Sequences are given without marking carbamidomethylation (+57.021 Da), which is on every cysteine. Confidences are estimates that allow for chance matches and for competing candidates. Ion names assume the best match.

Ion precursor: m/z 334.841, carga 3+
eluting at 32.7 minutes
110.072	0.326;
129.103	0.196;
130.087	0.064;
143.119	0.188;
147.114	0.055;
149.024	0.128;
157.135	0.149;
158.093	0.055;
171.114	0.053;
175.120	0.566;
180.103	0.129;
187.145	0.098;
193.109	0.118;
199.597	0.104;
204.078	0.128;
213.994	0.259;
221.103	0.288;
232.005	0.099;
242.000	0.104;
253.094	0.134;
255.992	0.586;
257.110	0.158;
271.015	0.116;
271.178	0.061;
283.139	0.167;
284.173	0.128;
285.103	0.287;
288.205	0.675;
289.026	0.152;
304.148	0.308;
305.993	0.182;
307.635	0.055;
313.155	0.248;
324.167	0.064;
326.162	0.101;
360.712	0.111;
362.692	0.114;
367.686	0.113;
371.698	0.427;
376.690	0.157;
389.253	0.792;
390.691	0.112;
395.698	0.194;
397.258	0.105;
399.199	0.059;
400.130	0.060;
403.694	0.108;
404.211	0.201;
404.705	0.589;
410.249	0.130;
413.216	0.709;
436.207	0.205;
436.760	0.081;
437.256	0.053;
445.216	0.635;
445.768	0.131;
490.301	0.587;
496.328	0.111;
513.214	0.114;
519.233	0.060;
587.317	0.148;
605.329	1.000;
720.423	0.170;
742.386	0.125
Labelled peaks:
y1 +R	175.12
y2 +L	288.21
y3 +T	389.25
y4 +T	490.30
y5 +D	605.33
y6 +H	742.39
y6++	371.70
y7++ +M(ox)	445.22
b3++ +LM(ox)H	199.60
b4 +D	513.21
b4++	257.11
b5++ +T	307.64
y1-NH3	158.09
y2-NH3	271.18
y5-H2O	587.32
y6-H2O++	362.69
y7-CH4SO++	413.22
y7-H2O++	436.21
HD internal	253.09
M(ox)H internal	285.10
M(ox)HD internal	400.13
immonium H	110.07
Proposed peptides:
#1 LM(ox)HDTTLR	99%
Mods: oxidation on M2
Formula: C41H71N13O14S
Calculated monoisotopic mass: 1001.4964 Da
Share of listed intensity explained: 53%
Source protein: Glycerophosphodiester phosphodiesterase domain-containing protein 5 (GDPD5, Q8WTR4)
Protein's organism: Homo sapiens
Measured neutral mass: 1001.501 Da

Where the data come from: The sample was taken from Homo sapiens. Acquired with HCD fragmentation.